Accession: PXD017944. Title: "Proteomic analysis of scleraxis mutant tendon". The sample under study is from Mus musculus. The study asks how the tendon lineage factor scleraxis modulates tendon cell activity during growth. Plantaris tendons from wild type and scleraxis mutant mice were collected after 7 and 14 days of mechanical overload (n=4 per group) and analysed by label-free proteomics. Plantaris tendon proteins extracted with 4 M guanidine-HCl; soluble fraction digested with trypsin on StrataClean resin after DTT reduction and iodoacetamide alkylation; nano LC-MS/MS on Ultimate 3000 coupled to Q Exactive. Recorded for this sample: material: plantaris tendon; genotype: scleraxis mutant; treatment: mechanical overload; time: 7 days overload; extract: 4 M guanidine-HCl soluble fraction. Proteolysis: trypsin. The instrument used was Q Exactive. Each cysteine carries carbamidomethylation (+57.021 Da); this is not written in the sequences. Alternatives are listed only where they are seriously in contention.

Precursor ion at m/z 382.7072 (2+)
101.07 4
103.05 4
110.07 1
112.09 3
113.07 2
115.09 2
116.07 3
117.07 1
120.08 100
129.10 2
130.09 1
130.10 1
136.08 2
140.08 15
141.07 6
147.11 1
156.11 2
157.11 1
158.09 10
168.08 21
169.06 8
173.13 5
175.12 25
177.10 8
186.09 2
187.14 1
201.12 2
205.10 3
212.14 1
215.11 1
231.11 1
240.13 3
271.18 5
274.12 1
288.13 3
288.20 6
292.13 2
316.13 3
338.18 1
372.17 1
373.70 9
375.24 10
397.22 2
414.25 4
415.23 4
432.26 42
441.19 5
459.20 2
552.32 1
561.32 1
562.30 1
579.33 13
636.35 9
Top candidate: QGFGSIR
Match confidence: 99%
Next best: none found
Precursor mass error: +2.8 ppm
Bonds covered: 6 of 6
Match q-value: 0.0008
Peak annotations: 101.07 -> a1; 112.09 -> Imm-R-NH3; 120.08 -> Imm-F; 157.11 -> y1-H2O; 158.09 -> a2; 168.08 -> b2-H2O; 169.06 -> b2-NH3; 173.13 -> int. SI-CO; 175.12 -> y1; 177.10 -> int. GF-CO; 186.09 -> b2; 201.12 -> int. SI; 205.10 -> int. GF; 271.18 -> y2-NH3; 274.12 -> int. FGS-H2O; 288.20 -> y2; 292.13 -> int. FGS; 316.13 -> b3-NH3; 372.17 -> b4-H2O; 373.70 -> p-H2O++; 375.24 -> y3; 414.25 -> y4-H2O; 415.23 -> y4-NH3; 432.26 -> y4; 459.20 -> b5-H2O; 561.32 -> y5-H2O; 562.30 -> y5-NH3; 579.33 -> y5; 636.35 -> y6